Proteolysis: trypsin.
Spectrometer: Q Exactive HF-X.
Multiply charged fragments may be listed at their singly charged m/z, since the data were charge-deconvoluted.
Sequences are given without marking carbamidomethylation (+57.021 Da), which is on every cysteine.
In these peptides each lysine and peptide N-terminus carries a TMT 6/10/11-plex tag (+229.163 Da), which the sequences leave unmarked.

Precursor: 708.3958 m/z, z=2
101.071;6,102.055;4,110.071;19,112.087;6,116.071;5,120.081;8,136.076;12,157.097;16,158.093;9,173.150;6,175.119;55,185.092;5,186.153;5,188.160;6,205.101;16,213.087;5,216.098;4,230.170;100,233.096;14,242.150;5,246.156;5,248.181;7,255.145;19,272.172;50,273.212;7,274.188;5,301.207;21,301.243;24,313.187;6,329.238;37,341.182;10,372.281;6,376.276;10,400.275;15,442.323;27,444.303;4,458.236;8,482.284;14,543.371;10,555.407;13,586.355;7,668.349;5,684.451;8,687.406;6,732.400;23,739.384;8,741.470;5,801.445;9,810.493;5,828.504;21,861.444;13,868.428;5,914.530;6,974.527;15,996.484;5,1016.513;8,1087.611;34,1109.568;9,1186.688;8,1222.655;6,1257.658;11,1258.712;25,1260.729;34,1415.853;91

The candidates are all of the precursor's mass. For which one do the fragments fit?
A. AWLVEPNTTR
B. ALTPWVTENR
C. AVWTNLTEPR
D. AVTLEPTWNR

Select C (AVWTNLTEPR).

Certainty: almost certain
Peak labels: 175.119 = y1, 272.172 = y2, 1016.513 = y8, 301.207 = b1, 400.275 = b2, 586.355 = b3, 687.406 = b4, 801.445 = b5, 914.530 = b6, 158.093 = y1-NH3, 255.145 = y2-NH3, 273.212 = a1, 372.281 = a2, 102.055 = imm. E, 112.087 = imm. R-NH3, 230.170 = cleaved tag